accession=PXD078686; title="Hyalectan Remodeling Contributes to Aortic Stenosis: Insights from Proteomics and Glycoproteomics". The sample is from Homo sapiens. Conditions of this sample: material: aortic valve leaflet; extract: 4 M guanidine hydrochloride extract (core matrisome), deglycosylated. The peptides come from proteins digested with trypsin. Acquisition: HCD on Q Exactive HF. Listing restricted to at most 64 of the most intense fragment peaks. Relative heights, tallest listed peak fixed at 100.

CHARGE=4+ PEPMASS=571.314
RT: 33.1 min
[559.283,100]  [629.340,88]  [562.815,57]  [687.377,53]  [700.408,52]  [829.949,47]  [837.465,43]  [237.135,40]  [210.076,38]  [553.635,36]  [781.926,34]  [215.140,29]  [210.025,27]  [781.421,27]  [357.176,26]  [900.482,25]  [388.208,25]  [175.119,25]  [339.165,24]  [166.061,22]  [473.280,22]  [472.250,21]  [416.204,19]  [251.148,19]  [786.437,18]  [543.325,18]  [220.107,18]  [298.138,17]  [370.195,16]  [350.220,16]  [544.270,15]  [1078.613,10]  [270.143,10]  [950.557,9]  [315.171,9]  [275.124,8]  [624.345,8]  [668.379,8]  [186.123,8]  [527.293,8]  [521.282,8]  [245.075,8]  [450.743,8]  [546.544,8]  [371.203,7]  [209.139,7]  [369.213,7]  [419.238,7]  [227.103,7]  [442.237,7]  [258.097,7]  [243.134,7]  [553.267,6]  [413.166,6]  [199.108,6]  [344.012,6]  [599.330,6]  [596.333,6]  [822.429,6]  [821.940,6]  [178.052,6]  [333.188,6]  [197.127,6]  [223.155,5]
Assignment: VHIHHPPEASVQIHQVAQVR - near certain
Molecular formula: C101H160N34O27
Calculated mass: 2281.2192 Da
Protein's organism: Homo sapiens
Order not fixed by the main ion series: P7-E8, A9-V11, Q15-V16, A17-V19
Matched peaks: 700.408 = y6, 829.949 = y15^2+, 837.465 = y7, 237.135 = b2, 553.635 = y15^3+, 781.926 = y14^2+ 13C, 781.421 = y14^2+, 388.208 = int(HIH), 175.119 = y1, 473.280 = y4, 298.138 = int(PEA), 350.220 = b3, 544.270 = b10-18^2+, 1078.613 = y9, 950.557 = y8, 624.345 = b5, 668.379 = y12^2+, 521.282 = y14^3+, 546.544 = y19^4+, 209.139 = a2, 419.238 = y7^2+, 599.330 = y16^3+